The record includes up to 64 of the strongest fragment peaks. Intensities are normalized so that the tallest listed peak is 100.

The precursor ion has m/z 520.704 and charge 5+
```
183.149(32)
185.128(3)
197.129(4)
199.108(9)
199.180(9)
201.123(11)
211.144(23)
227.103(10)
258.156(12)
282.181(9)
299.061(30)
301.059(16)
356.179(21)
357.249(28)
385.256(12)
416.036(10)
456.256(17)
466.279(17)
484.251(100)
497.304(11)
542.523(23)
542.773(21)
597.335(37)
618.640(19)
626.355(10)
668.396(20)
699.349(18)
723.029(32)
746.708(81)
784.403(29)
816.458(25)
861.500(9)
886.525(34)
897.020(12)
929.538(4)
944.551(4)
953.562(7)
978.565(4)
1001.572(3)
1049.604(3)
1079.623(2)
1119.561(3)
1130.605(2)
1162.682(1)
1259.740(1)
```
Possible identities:
#1 RTPELPLAPRPLKEGSITQGTPLK	0.90
Mods: none | Molecular formula: C116H199N33O34 | Monoisotopic mass: 2598.4857 Da | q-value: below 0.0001 | Source protein: Nuclear receptor corepressor 2 (Ncor2, Q9WU42) | Position in protein: 1405-1428 | Organism: Mus musculus | Neutral mass: 2598.484 Da | Order not shown by the fragments: R1-T2, P3-E4, P9-K13, S16-T21, P22-K24
Annotated peaks:
```
183.149(32) = ?
185.128(3) = ?
197.129(4) = ?
199.108(9) = ?
199.180(9) = ?
201.123(11) = ?
211.144(23) = ?
227.103(10) = ?
258.156(12) = b2
282.181(9) = internal PLA
299.061(30) = ?
301.059(16) = ?
356.179(21) = ?
357.249(28) = y3
385.256(12) = ?
416.036(10) = ?
456.256(17) = a4
466.279(17) = ?
484.251(100) = b4
497.304(11) = y5-18
542.523(23) = ?
542.773(21) = ?
597.335(37) = b5
618.640(19) = ?
626.355(10) = y6-17
668.396(20) = y19(3+)
699.349(18) = ?
723.029(32) = ?
746.708(81) = ?
784.403(29) = ?
816.458(25) = ?
861.500(9) = y16(2+)
886.525(34) = ?
897.020(12) = y17(2+)
929.538(4) = ?
944.551(4) = y9
953.562(7) = y18(2+)
978.565(4) = ?
1001.572(3) = y10
1049.604(3) = ?
1079.623(2) = ?
1119.561(3) = ?
1130.605(2) = y11
1162.682(1) = y22-18(2+)
1259.740(1) = ?
```

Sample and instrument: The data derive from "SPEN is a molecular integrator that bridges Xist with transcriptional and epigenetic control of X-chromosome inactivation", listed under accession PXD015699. Material from Mus musculus was analysed. Nuclear extracts from 50 million cells, sonication and Benzonase digestion, overnight GFP-trap magnetic agarose immunoprecipitation, five washes. The sample: material: nuclear extract; extract: GFP-trap immunoprecipitate. Protease used: trypsin. The instrument in this experiment was Q Exactive HF-X; ions were fragmented by HCD.